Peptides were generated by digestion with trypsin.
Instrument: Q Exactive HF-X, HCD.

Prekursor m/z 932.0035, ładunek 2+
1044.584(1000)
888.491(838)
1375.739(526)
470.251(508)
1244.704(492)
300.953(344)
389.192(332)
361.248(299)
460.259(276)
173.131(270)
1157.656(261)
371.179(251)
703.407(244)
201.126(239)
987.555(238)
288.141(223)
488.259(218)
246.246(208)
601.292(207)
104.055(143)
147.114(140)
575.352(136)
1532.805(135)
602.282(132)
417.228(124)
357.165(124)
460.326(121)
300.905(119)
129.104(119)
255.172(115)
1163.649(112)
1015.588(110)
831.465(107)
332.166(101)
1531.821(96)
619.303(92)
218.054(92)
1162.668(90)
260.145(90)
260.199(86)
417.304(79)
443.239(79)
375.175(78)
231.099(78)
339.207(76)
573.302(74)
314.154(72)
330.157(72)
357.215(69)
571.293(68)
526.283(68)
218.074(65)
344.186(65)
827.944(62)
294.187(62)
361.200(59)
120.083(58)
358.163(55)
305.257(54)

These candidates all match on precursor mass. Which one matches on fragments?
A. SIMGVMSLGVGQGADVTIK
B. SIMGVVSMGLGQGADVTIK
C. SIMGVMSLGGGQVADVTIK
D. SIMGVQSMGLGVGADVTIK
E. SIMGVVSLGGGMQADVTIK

Candidate A.

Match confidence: 0.99
Fragment matches: y11 (1044.584), y9 (888.491), y14 (1375.739), b5-H2O (470.251), y13 (1244.704), b4 (389.192), y3 (361.248), a2 (173.131), y12 (1157.656), b4-H2O (371.179), y7 (703.407), b2 (201.126), y10 (987.555), int(MGV) (288.141), b5 (488.259), b6-H2O (601.292), imm(M) (104.055), y1 (147.114), y5 (575.352), y4 (460.326), y1-H2O (129.104), y8 (831.465), b3 (332.166), y16 (1531.821), b6 (619.303), y2 (260.199), int(GVMS) (375.175), b3-H2O (314.154), int(SLGV) (357.215)